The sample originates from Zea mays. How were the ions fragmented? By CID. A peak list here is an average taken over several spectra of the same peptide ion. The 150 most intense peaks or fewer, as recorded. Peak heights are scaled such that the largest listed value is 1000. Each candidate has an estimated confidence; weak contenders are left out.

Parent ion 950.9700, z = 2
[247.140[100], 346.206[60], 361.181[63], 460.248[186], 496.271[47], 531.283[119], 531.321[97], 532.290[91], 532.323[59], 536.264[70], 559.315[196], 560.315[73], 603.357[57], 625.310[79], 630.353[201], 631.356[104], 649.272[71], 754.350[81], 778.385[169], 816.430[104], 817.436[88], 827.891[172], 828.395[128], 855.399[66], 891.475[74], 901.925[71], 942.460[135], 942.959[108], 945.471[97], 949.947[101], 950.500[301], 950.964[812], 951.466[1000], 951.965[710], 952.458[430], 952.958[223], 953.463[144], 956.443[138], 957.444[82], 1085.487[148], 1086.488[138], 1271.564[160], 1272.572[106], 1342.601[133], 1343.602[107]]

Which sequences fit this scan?
VFVGGVAWETTEETFTK
Probability correct: 99%

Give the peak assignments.
247.140 [b2], 346.206 [b3], 361.181 [int. FVGG], 460.248 [b5], 496.271 [y4], 531.321 [a6], 532.323 [a6+i], 559.315 [b6], 560.315 [b6+i], 625.310 [y5], 630.353 [b7], 631.356 [b7+i], 754.350 [y6], 816.430 [b8], 817.436 [b8+i], 827.891 [y15(2+)], 828.395 [y15(2+)+i], 855.399 [y7], 945.471 [b9], 950.964 [precursor(2+)], 951.466 [precursor(2+)+i], 951.965 [precursor(2+)+2i], 952.458 [precursor(2+)+3i], 956.443 [y8], 957.444 [y8+i], 1085.487 [y9], 1086.488 [y9+i], 1271.564 [y10], 1272.572 [y10+i], 1342.601 [y11], 1343.602 [y11+i]

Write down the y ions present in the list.
y4, y5, y6, y7, y8, y9, y10, y11 and y15.

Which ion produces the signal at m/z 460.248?
At m/z 460.248: b5, corresponding to the first 5 residues (VFVGG), charge 1+.

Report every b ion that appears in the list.
b2, b3, b5, b6, b7, b8 and b9.